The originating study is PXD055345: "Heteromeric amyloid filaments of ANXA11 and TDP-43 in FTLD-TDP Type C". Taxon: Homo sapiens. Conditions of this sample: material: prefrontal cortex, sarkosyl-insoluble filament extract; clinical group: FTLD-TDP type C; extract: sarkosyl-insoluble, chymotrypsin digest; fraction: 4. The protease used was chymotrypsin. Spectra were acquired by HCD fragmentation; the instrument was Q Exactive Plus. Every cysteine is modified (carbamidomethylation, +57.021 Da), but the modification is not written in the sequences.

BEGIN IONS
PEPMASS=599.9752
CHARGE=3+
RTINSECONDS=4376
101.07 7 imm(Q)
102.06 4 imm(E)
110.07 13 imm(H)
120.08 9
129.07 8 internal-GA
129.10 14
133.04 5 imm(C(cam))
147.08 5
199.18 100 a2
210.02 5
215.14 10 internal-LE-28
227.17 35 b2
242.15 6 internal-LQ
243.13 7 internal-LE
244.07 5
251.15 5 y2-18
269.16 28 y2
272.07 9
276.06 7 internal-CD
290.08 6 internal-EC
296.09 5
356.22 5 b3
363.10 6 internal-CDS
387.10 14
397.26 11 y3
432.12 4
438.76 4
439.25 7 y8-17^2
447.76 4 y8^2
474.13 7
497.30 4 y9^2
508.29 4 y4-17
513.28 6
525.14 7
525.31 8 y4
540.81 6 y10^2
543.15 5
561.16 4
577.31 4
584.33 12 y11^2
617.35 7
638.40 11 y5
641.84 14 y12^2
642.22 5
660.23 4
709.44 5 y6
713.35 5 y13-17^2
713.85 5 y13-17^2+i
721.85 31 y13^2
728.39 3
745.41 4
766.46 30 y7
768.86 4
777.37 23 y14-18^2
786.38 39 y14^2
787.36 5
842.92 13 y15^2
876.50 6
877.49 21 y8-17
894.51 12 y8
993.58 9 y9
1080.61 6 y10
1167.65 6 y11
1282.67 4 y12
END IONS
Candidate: LLECDSSVQGALQKHL
Assignment confidence: 99%
Elemental formula: C76H128N22O26S
Mass error: -3.0 ppm
Bonds covered: 14 of 15
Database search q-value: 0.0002
Taxon: Homo sapiens
Precursor neutral mass: 1796.904 Da
Residues whose order the peaks leave open: H15-L16